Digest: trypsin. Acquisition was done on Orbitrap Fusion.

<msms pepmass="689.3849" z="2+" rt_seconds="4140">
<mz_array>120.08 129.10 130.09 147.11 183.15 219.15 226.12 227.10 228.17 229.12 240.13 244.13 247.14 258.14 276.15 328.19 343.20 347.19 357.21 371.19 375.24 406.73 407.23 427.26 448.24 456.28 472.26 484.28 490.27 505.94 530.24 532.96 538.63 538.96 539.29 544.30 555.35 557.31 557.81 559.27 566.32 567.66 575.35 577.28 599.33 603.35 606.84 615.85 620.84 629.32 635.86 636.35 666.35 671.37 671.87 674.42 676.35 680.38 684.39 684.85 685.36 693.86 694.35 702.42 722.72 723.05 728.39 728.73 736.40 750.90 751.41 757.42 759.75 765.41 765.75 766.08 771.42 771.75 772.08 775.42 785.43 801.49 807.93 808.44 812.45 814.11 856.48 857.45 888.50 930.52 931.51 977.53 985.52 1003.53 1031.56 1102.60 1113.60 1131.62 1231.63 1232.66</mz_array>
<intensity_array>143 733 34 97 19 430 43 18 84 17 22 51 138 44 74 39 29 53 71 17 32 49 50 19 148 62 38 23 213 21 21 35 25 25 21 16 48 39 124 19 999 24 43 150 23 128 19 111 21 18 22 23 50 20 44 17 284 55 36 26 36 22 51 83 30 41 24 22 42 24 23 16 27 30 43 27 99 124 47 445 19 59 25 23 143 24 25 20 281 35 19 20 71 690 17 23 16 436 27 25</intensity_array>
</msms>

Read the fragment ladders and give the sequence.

The neutral mass calculated from the precursor m/z 689.3849 and charge 2+ is 1376.755 Da.

The y ladder begins at 19.018 (water plus a proton) and is read from the C-terminus:
y1 147.11: +128.09 = K
y2 276.15: +129.04 = E
y3 347.19: +71.04 = A
y4 448.24: +101.05 = T
y5 577.28: +129.04 = E
y6 676.35: +99.07 = V
y7 775.42: +99.07 = V
y8 888.50: +113.08 = L/I
y9 1003.53: +115.03 = D
y10 1131.62: +128.09 = K
Interval from the last y ion to the full peptide (MH+): 246.14 = a gap that could be F + V

The b series is read from the N-terminus and starts from a proton (1.007):
b2 247.14: +246.13 = a gap that could be F + V
b3 375.24: +128.10 = K
b4 490.27: +115.03 = D
b5 603.35: +113.08 = L/I
b6 702.42: +99.07 = V
b7 801.49: +99.07 = V
b8 930.52: +129.03 = E

Sequence with mass gaps: [gap 246.13]KDLVVETAEK. L stands for leucine or isoleucine, which have the same mass.

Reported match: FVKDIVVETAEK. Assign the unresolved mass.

Gap 246.13 -> FV (246.137)
Total: 1376.755 Da calculated, 1376.755 Da from the precursor.

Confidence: 99%
What each peak is:
| m/z | ion |
|---|---|
| 147.11 | y1 |
| 276.15 | y2 |
| 347.19 | y3 |
| 448.24 | y4 |
| 577.28 | y5 |
| 676.35 | y6 |
| 775.42 | y7 |
| 888.50 | y8 |
| 1003.53 | y9 |
| 1131.62 | y10 |
| 566.32 | y10²⁺ |
| 615.85 | y11²⁺ |
| 247.14 | b2 |
| 375.24 | b3 |
| 490.27 | b4 |
| 603.35 | b5 |
| 702.42 | b6 |
| 801.49 | b7 |
| 930.52 | b8 |
| 129.10 | y1-H2O |
| 130.09 | y1-NH3 |
| 258.14 | y2-H2O |
| 559.27 | y5-H2O |
| 985.52 | y9-H2O |
| 1113.60 | y10-H2O |
| 557.31 | y10-H2O²⁺ |
| 557.81 | y10-NH3²⁺ |
| 606.84 | y11-H2O²⁺ |
| 472.26 | b4-H2O |
| 343.20 | b6-NH3²⁺ |
| 219.15 | a2 |
| 575.35 | a5 |
| 674.42 | a6 |
| 680.38 | p-H2O²⁺ |
| 228.17 | internal VK |
| 229.12 | internal DI |
| 244.13 | internal KD |
| 328.19 | internal DIV |
| 357.21 | internal KDI |
| 427.26 | internal DIVV |
| 456.28 | internal VKDI |
| 120.08 | imm. F |